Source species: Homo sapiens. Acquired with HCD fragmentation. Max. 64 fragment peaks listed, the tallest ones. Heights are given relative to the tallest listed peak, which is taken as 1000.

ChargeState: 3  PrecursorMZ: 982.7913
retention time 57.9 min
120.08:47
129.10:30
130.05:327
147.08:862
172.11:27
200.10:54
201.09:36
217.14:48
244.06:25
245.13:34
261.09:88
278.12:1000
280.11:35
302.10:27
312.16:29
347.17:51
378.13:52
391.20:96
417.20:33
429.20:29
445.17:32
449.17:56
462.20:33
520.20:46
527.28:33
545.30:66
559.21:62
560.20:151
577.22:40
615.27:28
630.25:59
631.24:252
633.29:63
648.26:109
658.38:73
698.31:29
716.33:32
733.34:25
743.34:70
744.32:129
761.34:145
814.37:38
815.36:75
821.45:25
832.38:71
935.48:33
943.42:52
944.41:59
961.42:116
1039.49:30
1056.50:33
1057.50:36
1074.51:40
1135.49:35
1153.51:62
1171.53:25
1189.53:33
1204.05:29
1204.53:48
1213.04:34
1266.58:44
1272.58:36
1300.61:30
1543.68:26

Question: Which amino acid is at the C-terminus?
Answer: Residue: glutamine (Q).

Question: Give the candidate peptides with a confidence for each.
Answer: QAFDDAIAELDTLNEDSYKDSTLIMQ, probability 0.99

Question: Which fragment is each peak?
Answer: 120.08 is imm(F) | 130.05 is y1-NH3 | 147.08 is y1 | 172.11 is a2 | 200.10 is b2 | 201.09 is internal-AE | 217.14 is internal-IM-CO | 245.13 is internal-IM | 261.09 is y2-NH3 | 278.12 is y2 | 302.10 is internal-DDA | 347.17 is b3 | 378.13 is internal-FDD | 391.20 is y3 | 417.20 is internal-DSTL | 429.20 is internal-AELD | 445.17 is b4-NH3 | 449.17 is internal-AFDD | 462.20 is b4 | 559.21 is b5-H2O | 560.20 is b5-NH3 | 577.22 is b5 | 630.25 is b6-H2O | 631.24 is b6-NH3 | 648.26 is b6 | 743.34 is b7-H2O | 744.32 is b7-NH3 | 761.34 is b7 | 814.37 is b8-H2O | 815.36 is b8-NH3 | 832.38 is b8 | 935.48 is y8 | 943.42 is b9-H2O | 961.42 is b9 | 1056.50 is b10-H2O | 1057.50 is b10-H2O M+1 | 1074.51 is b10 | 1189.53 is b11 | 1213.04 is b22-H2O 2+ | 1272.58 is b12-H2O | 1300.61 is y11

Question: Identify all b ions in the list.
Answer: b2, b3, b4, b5, b6, b7, b8, b9, b10 and b11.

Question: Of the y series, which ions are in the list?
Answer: y1, y2, y3, y8 and y11.